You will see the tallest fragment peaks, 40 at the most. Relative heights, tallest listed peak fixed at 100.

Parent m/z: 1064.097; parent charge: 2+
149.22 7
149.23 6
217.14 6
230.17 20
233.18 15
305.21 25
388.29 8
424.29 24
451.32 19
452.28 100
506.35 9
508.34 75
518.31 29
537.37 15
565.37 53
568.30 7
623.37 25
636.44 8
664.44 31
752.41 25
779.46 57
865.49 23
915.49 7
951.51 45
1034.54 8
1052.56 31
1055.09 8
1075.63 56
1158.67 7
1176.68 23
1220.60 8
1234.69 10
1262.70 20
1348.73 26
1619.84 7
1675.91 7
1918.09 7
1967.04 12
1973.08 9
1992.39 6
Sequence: [+304.2071]-FIVDGDTPLIEN[+0.9840]GK[+304.2071]
Confidence: almost certain
Formula: C84[13C]14H157N17[15N]4O30
Calculated monoisotopic mass: 2126.1756 Da
Backbone bonds with an ion: 11 of 13
Taxon: Mus musculus
Neutral mass: 2126.179 Da
Matched peaks:
149.22 7 unknown
149.23 6 unknown
217.14 6 unknown
230.17 20 unknown
233.18 15 unknown
305.21 25 whole tag
388.29 8 unknown
424.29 24 a1
451.32 19 y1
452.28 100 b1
506.35 9 unknown
508.34 75 y2
518.31 29 unknown
537.37 15 a2
565.37 53 b2
568.30 7 PLIEN[+0.9840] internal
623.37 25 y3
636.44 8 a3
664.44 31 b3
752.41 25 y4
779.46 57 b4
865.49 23 y5
915.49 7 unknown
951.51 45 b6
1034.54 8 b7-H2O
1052.56 31 b7
1055.09 8 p-H2O(2+)
1075.63 56 y7
1158.67 7 y8-H2O
1176.68 23 y8
1220.60 8 unknown
1234.69 10 unknown
1262.70 20 b9
1348.73 26 y10
1619.84 7 b12
1675.91 7 y13
1918.09 7 unknown
1967.04 12 unknown
1973.08 9 unknown
1992.39 6 unknown

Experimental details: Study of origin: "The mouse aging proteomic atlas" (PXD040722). Organism of origin: Mus musculus. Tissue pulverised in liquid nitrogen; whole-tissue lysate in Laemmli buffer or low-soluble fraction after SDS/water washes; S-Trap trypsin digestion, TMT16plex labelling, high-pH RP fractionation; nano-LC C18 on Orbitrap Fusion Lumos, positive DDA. Conditions of this sample: strain: C57BL/6J; genotype: wild type; mixed in run: ages 6, 15, 24 and 30 months. The enzyme used for digestion was trypsin. For these measurements the instrument was Orbitrap Fusion Lumos.